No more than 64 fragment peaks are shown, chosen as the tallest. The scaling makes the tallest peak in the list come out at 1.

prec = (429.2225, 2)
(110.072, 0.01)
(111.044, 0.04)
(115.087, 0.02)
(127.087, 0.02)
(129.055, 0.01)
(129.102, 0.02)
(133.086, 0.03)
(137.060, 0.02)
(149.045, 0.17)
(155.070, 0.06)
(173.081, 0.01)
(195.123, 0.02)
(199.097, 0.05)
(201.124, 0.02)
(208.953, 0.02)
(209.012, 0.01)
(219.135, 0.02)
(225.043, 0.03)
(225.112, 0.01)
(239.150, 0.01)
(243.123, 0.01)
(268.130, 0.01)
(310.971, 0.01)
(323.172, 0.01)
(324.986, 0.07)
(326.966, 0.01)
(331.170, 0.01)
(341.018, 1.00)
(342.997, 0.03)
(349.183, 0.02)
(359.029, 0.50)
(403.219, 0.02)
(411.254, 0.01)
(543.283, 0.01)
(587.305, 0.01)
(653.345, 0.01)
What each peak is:
mz,ion
219.135,y2 +TV
403.219,y4 +PS
587.305,y6 +PS
201.124,y2-H2O
115.087,a2
Peptide candidates:
1. AAQPSPSTV (prob. 0.90)
PTMs: none; Calculated mass: 856.4290 Da; Error: +1.6 ppm; Explained intensity: 4%; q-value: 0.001; Protein's organism: Homo sapiens

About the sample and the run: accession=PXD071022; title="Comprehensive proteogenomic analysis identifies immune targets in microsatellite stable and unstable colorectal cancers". The analysed material came from Homo sapiens. Frozen tumour tissue was homogenised and lysed in CHAPS. MHC I complexes were immunoprecipitated with W6/32, eluted with acid and peptides desalted on C18 stage tips. Runs used a nanoLC Aurora 25 cm C18 column with a 106 min gradient on an Orbitrap Ascend in DDA mode. Sample conditions: material: primary tumor tissue (large intestine); clinical group: colorectal adenocarcinoma; extract: HLA class I peptides (W6/32 immunoprecipitation). The peptides were measured without protease digestion. Data acquired on Orbitrap Ascend.